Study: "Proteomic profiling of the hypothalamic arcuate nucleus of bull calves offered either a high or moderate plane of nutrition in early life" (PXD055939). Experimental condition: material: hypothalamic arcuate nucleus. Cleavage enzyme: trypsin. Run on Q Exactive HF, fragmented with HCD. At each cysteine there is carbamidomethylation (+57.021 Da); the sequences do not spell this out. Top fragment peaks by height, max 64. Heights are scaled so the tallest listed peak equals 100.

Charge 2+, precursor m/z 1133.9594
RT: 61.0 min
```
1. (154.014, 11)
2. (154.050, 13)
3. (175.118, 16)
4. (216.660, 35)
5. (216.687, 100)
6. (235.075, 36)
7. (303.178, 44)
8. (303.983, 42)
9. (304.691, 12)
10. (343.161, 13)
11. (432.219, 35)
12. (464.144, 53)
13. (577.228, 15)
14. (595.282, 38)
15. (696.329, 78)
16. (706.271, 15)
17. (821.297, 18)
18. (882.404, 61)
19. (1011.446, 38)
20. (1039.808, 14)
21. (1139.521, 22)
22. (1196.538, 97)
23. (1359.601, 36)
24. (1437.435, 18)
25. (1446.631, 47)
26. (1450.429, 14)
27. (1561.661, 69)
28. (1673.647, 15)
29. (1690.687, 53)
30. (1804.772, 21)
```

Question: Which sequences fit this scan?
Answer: SM[Oxidation]NDLEDSYGQEWTYEQR, near certain

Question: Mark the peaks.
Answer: 175.118 y1, 235.075 b2, 303.178 y2, 343.161 internal NDL, 432.219 y3, 464.144 b4, 577.228 b5, 595.282 y4, 696.329 y5, 706.271 b6, 821.297 b7, 882.404 y6, 1011.446 y7, 1139.521 y8, 1196.538 y9, 1359.601 y10, 1446.631 y11, 1561.661 y12, 1673.647 y13-NH3, 1690.687 y13

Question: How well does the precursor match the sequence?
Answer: Taking 1133.9633 as the calculated m/z, the error equals -3.4 ppm.

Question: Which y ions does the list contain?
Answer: y1, y2, y3, y4, y5, y6, y7, y8, y9, y10, y11, y12 and y13.